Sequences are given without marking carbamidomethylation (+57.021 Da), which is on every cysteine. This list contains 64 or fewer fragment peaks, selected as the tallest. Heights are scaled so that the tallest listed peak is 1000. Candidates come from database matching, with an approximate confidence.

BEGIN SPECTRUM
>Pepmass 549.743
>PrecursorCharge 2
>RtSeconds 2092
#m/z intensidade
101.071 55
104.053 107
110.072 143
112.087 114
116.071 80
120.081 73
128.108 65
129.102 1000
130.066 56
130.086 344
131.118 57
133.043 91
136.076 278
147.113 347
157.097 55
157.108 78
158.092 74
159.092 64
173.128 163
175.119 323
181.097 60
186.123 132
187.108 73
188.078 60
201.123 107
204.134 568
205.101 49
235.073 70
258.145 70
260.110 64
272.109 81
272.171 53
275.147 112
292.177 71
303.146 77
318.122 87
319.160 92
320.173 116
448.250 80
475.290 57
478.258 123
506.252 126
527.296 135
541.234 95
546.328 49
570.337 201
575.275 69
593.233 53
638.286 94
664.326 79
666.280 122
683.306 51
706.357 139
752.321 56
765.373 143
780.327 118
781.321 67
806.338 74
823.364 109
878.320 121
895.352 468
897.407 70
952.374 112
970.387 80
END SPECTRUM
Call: RYWCNDGK
Confidence: high, 99%
Could also be: n/a
Elemental formula: C47H67N15O14S | Monoisotopic mass: 1097.4713 Da | Bond coverage: 6 of 7 | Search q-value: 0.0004 | Protein: Lysozyme C (LYZ, P61626) | Species: Homo sapiens
Explained peaks: 112.09 imm R-NH3; 129.10 y1-H2O; 130.09 y1-NH3; 133.04 imm C(cam); 136.08 imm Y; 147.11 y1; 159.09 imm W; 186.12 y2-H2O; 187.11 y2-NH3; 204.13 y2; 292.18 a2; 303.15 b2-NH3; 319.16 y3; 320.17 b2; 478.26 a3; 506.25 b3; 541.23 parent-NH3++; 593.23 y5; 638.29 a4; 666.28 b4; 780.33 b5; 878.32 b6-NH3; 895.35 b6; 952.37 b7

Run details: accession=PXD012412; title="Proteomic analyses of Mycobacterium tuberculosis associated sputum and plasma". The study's record names Mycobacterium tuberculosis and Homo sapiens. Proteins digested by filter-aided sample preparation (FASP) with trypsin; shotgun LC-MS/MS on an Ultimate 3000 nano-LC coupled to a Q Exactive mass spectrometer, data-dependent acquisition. The sample: extract: FASP tryptic digest. Digestion was done with trypsin. The peptide ions were fragmented by HCD; the mass spectrometer was Q Exactive.